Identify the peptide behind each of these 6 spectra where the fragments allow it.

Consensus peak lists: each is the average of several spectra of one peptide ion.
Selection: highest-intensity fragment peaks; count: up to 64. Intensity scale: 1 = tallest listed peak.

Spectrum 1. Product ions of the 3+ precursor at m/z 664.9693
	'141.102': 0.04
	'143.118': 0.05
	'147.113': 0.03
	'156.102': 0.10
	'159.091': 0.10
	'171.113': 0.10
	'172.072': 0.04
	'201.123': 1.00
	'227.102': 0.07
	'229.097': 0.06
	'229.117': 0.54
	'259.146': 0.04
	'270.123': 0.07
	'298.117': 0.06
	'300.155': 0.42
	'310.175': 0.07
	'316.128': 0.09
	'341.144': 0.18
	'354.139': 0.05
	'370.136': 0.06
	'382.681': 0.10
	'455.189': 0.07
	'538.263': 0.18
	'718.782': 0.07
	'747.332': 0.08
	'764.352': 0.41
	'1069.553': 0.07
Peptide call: DIAVEWESNGQPENNYK
Certainty: 0.90
Could also be: -
Residues the ladder does not order: D1-I2, V4-Q11, P12-E13
Ion assignments:
	'141.102': 0.04 "?"
	'143.118': 0.05 "int. AV-CO"
	'147.113': 0.03 "y1+"
	'156.102': 0.10 "?"
	'159.091': 0.10 "immonium W"
	'171.113': 0.10 "int. AV"
	'172.072': 0.04 "int. NG"
	'201.123': 1.00 "a2+"
	'227.102': 0.07 "int. PE"
	'229.097': 0.06 "int. NN"
	'229.117': 0.54 "b2+"
	'259.146': 0.04 "?"
	'270.123': 0.07 "?"
	'298.117': 0.06 "int. EW-H2O"
	'300.155': 0.42 "b3+"
	'310.175': 0.07 "y2+"
	'316.128': 0.09 "int. EW"
	'341.144': 0.18 "int. PEN"
	'354.139': 0.05 "?"
	'370.136': 0.06 "?"
	'382.681': 0.10 "y6++"
	'455.189': 0.07 "int. PENN"
	'538.263': 0.18 "y4+"
	'718.782': 0.07 "?"
	'747.332': 0.08 "y6-NH3+"
	'764.352': 0.41 "y6+"
	'1069.553': 0.07 "?"

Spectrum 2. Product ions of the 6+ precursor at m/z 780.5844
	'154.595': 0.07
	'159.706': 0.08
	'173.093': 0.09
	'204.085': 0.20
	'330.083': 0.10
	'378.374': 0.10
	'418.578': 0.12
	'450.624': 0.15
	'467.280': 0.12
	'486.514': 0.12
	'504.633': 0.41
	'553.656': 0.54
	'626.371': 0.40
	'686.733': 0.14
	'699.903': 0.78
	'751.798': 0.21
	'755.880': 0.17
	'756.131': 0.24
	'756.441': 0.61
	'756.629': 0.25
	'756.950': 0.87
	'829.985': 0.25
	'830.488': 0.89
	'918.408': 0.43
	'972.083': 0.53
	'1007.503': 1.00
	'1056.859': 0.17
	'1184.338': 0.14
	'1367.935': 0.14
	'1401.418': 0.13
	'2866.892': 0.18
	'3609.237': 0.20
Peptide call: VEIKRTVAAPSVFIFPPSDEQLKSGTASVVC[+57.0215]LLNNFYPREAK
Certainty: 0.60
Could also be: none of these - 0.40
Ion assignments:
	'154.595': 0.07 "?"
	'159.706': 0.08 "?"
	'173.093': 0.09 "int. TA"
	'204.085': 0.20 "?"
	'330.083': 0.10 "?"
	'378.374': 0.10 "?"
	'418.578': 0.12 "?"
	'450.624': 0.15 "?"
	'467.280': 0.12 "?"
	'486.514': 0.12 "?"
	'504.633': 0.41 "b14+++"
	'553.656': 0.54 "b15+++"
	'626.371': 0.40 "b12++"
	'686.733': 0.14 "?"
	'699.903': 0.78 "b13++"
	'751.798': 0.21 "?"
	'755.880': 0.17 "?"
	'756.131': 0.24 "?"
	'756.441': 0.61 "b14++"
	'756.629': 0.25 "?"
	'756.950': 0.87 "b14++ M+1"
	'829.985': 0.25 "b15++"
	'830.488': 0.89 "?"
	'918.408': 0.43 "?"
	'972.083': 0.53 "?"
	'1007.503': 1.00 "y27+++"
	'1056.859': 0.17 "?"
	'1184.338': 0.14 "?"
	'1367.935': 0.14 "?"
	'1401.418': 0.13 "?"
	'2866.892': 0.18 "?"
	'3609.237': 0.20 "?"

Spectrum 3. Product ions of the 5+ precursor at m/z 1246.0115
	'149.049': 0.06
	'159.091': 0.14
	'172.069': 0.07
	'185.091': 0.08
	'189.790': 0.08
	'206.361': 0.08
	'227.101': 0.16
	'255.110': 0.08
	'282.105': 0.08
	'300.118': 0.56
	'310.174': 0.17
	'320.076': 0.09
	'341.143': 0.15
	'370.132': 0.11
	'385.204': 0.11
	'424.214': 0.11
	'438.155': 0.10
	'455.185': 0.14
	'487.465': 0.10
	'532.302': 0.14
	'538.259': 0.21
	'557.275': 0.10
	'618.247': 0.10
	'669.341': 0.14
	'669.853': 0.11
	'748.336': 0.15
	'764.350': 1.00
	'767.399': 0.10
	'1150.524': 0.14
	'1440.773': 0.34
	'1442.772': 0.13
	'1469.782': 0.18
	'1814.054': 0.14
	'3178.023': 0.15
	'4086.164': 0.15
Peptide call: AKGQPREPQVYTLPPSREEM[+15.9949]TKNQVSLTC[+57.0215]LVKGFYPSDIAVEWESNGQPENNYK
Certainty: 0.30
Could also be: AKGQPREPQVYTLPPSREEMTKNQVSLTC[+57.0215]LVKGFYPSDIAVEW[+15.9949]ESNGQPENNYK - 0.15; none of these - 0.55
Ion assignments under the best match:
	'149.049': 0.06 "?"
	'159.091': 0.14 "immonium W"
	'172.069': 0.07 "?"
	'185.091': 0.08 "?"
	'189.790': 0.08 "?"
	'206.361': 0.08 "?"
	'227.101': 0.16 "?"
	'255.110': 0.08 "?"
	'282.105': 0.08 "int. PSD-H2O"
	'300.118': 0.56 "int. PSD"
	'310.174': 0.17 "y2+"
	'320.076': 0.09 "?"
	'341.143': 0.15 "int. PEN"
	'370.132': 0.11 "?"
	'385.204': 0.11 "?"
	'424.214': 0.11 "y3+"
	'438.155': 0.10 "?"
	'455.185': 0.14 "int. PENN"
	'487.465': 0.10 "?"
	'532.302': 0.14 "?"
	'538.259': 0.21 "y4+"
	'557.275': 0.10 "?"
	'618.247': 0.10 "int. PENNY"
	'669.341': 0.14 "b12-H2O++"
	'669.853': 0.11 "b12-NH3++"
	'748.336': 0.15 "?"
	'764.350': 1.00 "y6+"
	'767.399': 0.10 "b7+"
	'1150.524': 0.14 "y10+"
	'1440.773': 0.34 "?"
	'1442.772': 0.13 "?"
	'1469.782': 0.18 "?"
	'1814.054': 0.14 "?"
	'3178.023': 0.15 "?"
	'4086.164': 0.15 "?"

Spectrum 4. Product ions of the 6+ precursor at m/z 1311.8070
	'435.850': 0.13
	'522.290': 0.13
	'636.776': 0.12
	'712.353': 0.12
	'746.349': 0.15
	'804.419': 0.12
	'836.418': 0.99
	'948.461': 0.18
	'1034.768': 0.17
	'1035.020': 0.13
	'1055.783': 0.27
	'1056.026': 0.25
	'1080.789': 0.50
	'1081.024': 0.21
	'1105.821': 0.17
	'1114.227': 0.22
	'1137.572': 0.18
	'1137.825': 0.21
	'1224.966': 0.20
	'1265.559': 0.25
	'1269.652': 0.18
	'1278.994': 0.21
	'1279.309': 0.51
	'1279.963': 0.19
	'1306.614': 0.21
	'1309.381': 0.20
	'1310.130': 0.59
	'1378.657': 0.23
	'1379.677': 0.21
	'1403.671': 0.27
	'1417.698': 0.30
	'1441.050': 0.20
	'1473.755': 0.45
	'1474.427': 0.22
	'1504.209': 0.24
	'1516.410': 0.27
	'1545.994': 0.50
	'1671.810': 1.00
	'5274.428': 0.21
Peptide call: GQPREPQVYTLPPSREEMTKNQVSLTC[+57.0215]LVKGFYPSDIAVEWESNGQPENNYKTTPPVLDSDGSFFLYSK
Certainty: 0.60
Could also be: none of these - 0.40
Ion assignments:
	'435.850': 0.13 "?"
	'522.290': 0.13 "int. PPVLD"
	'636.776': 0.12 "?"
	'712.353': 0.12 "?"
	'746.349': 0.15 "int. PENNYK"
	'804.419': 0.12 "y6+"
	'836.418': 0.99 "y15++"
	'948.461': 0.18 "y8+"
	'1034.768': 0.17 "?"
	'1035.020': 0.13 "?"
	'1055.783': 0.27 "?"
	'1056.026': 0.25 "?"
	'1080.789': 0.50 "?"
	'1081.024': 0.21 "?"
	'1105.821': 0.17 "?"
	'1114.227': 0.22 "?"
	'1137.572': 0.18 "?"
	'1137.825': 0.21 "?"
	'1224.966': 0.20 "?"
	'1265.559': 0.25 "y11+"
	'1269.652': 0.18 "b11+"
	'1278.994': 0.21 "b33+++"
	'1279.309': 0.51 "b33+++ M+1"
	'1279.963': 0.19 "?"
	'1306.614': 0.21 "?"
	'1309.381': 0.20 "?"
	'1310.130': 0.59 "y23++"
	'1378.657': 0.23 "y12+"
	'1379.677': 0.21 "y12+ M+1"
	'1403.671': 0.27 "?"
	'1417.698': 0.30 "?"
	'1441.050': 0.20 "?"
	'1473.755': 0.45 "?"
	'1474.427': 0.22 "?"
	'1504.209': 0.24 "?"
	'1516.410': 0.27 "?"
	'1545.994': 0.50 "?"
	'1671.810': 1.00 "y15+"
	'5274.428': 0.21 "?"

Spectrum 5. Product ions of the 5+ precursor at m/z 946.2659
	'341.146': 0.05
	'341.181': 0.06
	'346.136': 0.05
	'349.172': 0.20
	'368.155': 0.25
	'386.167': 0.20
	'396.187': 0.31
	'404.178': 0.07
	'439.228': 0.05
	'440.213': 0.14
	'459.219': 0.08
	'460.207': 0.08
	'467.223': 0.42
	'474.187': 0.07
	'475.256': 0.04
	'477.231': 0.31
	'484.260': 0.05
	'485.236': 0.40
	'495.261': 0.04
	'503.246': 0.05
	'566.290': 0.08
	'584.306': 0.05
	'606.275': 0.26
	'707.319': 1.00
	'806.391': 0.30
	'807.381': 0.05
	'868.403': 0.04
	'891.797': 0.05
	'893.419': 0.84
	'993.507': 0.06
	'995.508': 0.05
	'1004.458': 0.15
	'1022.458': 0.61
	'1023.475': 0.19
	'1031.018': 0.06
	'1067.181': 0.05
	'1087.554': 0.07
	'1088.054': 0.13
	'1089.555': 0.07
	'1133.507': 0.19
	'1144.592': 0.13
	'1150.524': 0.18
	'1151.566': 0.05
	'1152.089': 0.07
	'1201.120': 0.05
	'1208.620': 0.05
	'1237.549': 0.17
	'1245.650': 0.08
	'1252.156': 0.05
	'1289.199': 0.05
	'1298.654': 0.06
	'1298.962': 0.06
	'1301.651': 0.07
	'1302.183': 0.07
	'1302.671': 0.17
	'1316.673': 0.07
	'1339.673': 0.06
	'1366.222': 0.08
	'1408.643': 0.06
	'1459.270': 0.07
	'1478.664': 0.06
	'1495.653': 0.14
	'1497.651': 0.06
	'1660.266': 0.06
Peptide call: SGTASVVCLLNNFYPREAKVQWKVDNALQSGNSQESVTEQDSK
Certainty: 0.90
Could also be: -
Residues the ladder does not order: S1-S5, V7-Q29, S30-N32, D41-K43
Ion assignments:
	'341.146': 0.05 "?"
	'341.181': 0.06 "?"
	'346.136': 0.05 "int. SGNS"
	'349.172': 0.20 "y3+"
	'368.155': 0.25 "?"
	'386.167': 0.20 "b5-H2O+"
	'396.187': 0.31 "?"
	'404.178': 0.07 "b5+"
	'439.228': 0.05 "?"
	'440.213': 0.14 "?"
	'459.219': 0.08 "y4-H2O+"
	'460.207': 0.08 "y4-NH3+"
	'467.223': 0.42 "?"
	'474.187': 0.07 "int. TEQD"
	'475.256': 0.04 "a6+"
	'477.231': 0.31 "y4+"
	'484.260': 0.05 "?"
	'485.236': 0.40 "b6-H2O+"
	'495.261': 0.04 "?"
	'503.246': 0.05 "b6+"
	'566.290': 0.08 "?"
	'584.306': 0.05 "b7-H2O+"
	'606.275': 0.26 "y5+"
	'707.319': 1.00 "y6+"
	'806.391': 0.30 "y7+"
	'807.381': 0.05 "y7+ M+1"
	'868.403': 0.04 "?"
	'891.797': 0.05 "?"
	'893.419': 0.84 "y8+"
	'993.507': 0.06 "?"
	'995.508': 0.05 "?"
	'1004.458': 0.15 "y9-H2O+"
	'1022.458': 0.61 "y9+"
	'1023.475': 0.19 "y9+ M+1"
	'1031.018': 0.06 "?"
	'1067.181': 0.05 "?"
	'1087.554': 0.07 "?"
	'1088.054': 0.13 "?"
	'1089.555': 0.07 "?"
	'1133.507': 0.19 "y10-NH3+"
	'1144.592': 0.13 "?"
	'1150.524': 0.18 "y10+"
	'1151.566': 0.05 "?"
	'1152.089': 0.07 "?"
	'1201.120': 0.05 "?"
	'1208.620': 0.05 "?"
	'1237.549': 0.17 "y11+"
	'1245.650': 0.08 "?"
	'1252.156': 0.05 "?"
	'1289.199': 0.05 "?"
	'1298.654': 0.06 "?"
	'1298.962': 0.06 "?"
	'1301.651': 0.07 "?"
	'1302.183': 0.07 "?"
	'1302.671': 0.17 "?"
	'1316.673': 0.07 "?"
	'1339.673': 0.06 "?"
	'1366.222': 0.08 "?"
	'1408.643': 0.06 "?"
	'1459.270': 0.07 "?"
	'1478.664': 0.06 "?"
	'1495.653': 0.14 "y14+"
	'1497.651': 0.06 "?"
	'1660.266': 0.06 "?"

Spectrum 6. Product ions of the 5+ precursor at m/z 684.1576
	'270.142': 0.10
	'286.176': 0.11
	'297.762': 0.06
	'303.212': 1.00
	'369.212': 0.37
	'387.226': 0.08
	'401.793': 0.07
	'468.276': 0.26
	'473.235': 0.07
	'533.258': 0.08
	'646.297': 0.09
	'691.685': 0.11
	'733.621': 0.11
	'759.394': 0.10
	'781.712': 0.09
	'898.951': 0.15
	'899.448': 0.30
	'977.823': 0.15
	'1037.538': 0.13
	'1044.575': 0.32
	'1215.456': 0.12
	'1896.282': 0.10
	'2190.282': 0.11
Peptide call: SVVTVPSSSLGTQTYIC[+57.0215]NVNHKPSNTKVDKR
Certainty: 0.60
Could also be: none of these - 0.40
Ion assignments:
	'270.142': 0.10 "?"
	'286.176': 0.11 "b3+"
	'297.762': 0.06 "?"
	'303.212': 1.00 "y2+"
	'369.212': 0.37 "b4-H2O+"
	'387.226': 0.08 "b4+"
	'401.793': 0.07 "?"
	'468.276': 0.26 "b5-H2O+"
	'473.235': 0.07 "?"
	'533.258': 0.08 "?"
	'646.297': 0.09 "?"
	'691.685': 0.11 "y17+++"
	'733.621': 0.11 "?"
	'759.394': 0.10 "?"
	'781.712': 0.09 "?"
	'898.951': 0.15 "y15++"
	'899.448': 0.30 "y15++ M+1"
	'977.823': 0.15 "y26+++"
	'1037.538': 0.13 "?"
	'1044.575': 0.32 "y9+"
	'1215.456': 0.12 "?"
	'1896.282': 0.10 "?"
	'2190.282': 0.11 "?"

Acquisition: Fragmented by HCD.